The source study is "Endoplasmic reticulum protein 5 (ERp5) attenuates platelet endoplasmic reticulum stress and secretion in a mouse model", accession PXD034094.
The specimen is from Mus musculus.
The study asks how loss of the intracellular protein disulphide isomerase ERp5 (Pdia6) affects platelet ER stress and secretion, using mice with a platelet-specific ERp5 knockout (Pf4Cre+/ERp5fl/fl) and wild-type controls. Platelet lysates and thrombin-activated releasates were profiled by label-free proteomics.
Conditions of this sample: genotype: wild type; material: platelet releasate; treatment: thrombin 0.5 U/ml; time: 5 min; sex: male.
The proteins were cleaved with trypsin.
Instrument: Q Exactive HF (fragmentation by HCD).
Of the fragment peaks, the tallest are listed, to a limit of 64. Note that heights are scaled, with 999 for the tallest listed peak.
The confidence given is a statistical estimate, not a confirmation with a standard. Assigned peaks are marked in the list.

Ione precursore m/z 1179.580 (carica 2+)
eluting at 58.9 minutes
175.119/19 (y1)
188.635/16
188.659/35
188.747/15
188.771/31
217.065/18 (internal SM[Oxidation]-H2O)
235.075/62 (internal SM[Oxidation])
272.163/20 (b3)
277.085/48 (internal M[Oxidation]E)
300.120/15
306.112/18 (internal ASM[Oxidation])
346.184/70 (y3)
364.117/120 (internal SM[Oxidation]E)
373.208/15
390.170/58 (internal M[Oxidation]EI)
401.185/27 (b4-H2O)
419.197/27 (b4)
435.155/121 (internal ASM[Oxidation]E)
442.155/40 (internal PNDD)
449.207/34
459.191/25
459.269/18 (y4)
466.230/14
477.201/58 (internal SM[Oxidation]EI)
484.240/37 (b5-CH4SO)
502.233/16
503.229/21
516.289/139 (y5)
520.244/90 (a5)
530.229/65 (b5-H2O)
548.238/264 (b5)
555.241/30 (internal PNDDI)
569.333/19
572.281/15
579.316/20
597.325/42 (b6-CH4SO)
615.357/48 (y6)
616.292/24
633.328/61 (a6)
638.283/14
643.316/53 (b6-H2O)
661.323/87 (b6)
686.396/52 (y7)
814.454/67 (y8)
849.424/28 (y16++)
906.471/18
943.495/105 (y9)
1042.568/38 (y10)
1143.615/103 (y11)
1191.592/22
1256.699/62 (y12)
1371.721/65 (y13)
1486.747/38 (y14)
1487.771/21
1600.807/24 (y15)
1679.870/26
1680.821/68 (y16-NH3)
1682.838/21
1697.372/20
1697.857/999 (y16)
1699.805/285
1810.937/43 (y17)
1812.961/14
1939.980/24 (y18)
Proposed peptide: IASM[Oxidation]EIPNDDITVEQAVGLGNR
Match probability: 0.99
Modified residues: oxidation on M4; Matched intensity: 82%; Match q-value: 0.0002; Source protein: Leukemia inhibitory factor receptor (Lifr, P42703); Residues: 616-637; Taxon: Mus musculus; Residues the ladder does not order: I1-S3, G20-N21